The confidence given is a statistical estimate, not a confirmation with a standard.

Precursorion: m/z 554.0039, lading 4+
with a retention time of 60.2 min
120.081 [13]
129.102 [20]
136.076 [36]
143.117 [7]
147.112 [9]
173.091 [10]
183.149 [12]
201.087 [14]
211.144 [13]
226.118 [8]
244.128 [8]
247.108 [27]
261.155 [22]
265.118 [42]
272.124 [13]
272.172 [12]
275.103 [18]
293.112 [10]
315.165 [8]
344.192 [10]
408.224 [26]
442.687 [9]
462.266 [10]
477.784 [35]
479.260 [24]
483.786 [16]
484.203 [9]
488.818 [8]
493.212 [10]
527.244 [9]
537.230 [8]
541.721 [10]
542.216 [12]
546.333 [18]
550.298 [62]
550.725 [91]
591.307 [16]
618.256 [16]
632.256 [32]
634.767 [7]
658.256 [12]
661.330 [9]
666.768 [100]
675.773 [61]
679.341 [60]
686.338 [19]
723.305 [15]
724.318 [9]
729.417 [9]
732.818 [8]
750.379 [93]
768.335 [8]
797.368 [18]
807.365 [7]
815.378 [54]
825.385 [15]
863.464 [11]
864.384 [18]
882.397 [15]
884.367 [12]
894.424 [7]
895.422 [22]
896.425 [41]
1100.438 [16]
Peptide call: NKHM[Oxidation]NAD[Carbamidomethyl]TDYSIAEAAFNK
Confidence: 35%
Alternatives: NKH[Carbamidomethyl]M[Oxidation]NADTDYSIAEAAFNK, 15%; NK[Carbamidomethyl]HM[Oxidation]NADTDYSIAEAAFNK, 10%; [Carbamidomethyl]-NKHM[Oxidation]NADTDYSIAEAAFNK, 5%
The fragments leave the site open.
Precursor neutral mass: 2211.986 Da
Marked peaks (best match): 666.768 = b11-H2O(2+); 750.379 = y7; 550.725 = b9(2+); 550.298 = y5; 675.773 = b11(2+); 679.341 = y6; 136.076 = immonium Y; 632.256 = b10(2+); 408.224 = y3; 479.260 = y4; 261.155 = y2; 129.102 = y1-H2O; 1100.438 = b9; 723.305 = b12-H2O(2+); 201.087 = AE internal; 272.124 = AEA internal; 120.081 = immonium F; 542.216 = b9-NH3(2+); 884.367 = b7; 863.464 = y8; 493.212 = b8(2+); 173.091 = AE-CO internal; 541.721 = b9-H2O(2+); 147.112 = y1; 442.687 = b7(2+); 527.244 = b4; 484.203 = b8-H2O(2+); 661.330 = y6-H2O; 226.118 = b2-NH3; 244.128 = y2-NH3

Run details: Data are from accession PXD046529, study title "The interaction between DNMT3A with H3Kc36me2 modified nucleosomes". Sample from Homo sapiens. The sample: material: recombinant DNMT3A1 (1-427) in complex with H3Kc36me2 nucleosomes; treatment: EDC/sulfo-NHS cross-linking; extract: gel bands above DNMT3A1 1-427, tryptic digest. Enzyme used for proteolysis: trypsin. The measurements were made on Orbitrap Fusion Lumos.